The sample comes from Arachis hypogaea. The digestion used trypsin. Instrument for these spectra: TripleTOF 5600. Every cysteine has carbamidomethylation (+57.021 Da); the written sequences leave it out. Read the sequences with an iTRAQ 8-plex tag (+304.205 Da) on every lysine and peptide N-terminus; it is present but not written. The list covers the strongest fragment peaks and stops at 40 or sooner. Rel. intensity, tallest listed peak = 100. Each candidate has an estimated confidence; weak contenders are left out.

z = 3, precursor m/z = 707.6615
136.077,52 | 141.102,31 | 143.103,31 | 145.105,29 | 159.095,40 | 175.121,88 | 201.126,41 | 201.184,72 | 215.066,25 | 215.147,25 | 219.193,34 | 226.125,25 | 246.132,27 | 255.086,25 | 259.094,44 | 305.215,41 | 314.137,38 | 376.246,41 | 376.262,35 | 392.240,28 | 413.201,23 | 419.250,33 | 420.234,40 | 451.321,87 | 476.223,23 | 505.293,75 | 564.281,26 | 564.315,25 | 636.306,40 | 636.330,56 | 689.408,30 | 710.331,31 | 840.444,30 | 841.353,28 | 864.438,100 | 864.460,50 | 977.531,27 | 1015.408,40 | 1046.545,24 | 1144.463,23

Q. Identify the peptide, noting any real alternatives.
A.
1) AEMLDIESSMFSWDR (0.99)

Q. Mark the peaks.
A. 175.121: y1 | 376.246: b1 | 476.223: y3 | 505.293: b2 | 636.330: b3 | 710.331: y5 | 841.353: y6 | 864.438: b5 | 977.531: b6 | 1015.408: y8 | 1144.463: y9

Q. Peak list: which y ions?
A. y1, y3, y5, y6, y8 and y9.

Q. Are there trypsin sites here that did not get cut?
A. There are none.

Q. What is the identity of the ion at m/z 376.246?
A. That peak, m/z 376.246, is b1: the first residue (A), charge 1+.

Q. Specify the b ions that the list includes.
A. b1, b2, b3, b5 and b6.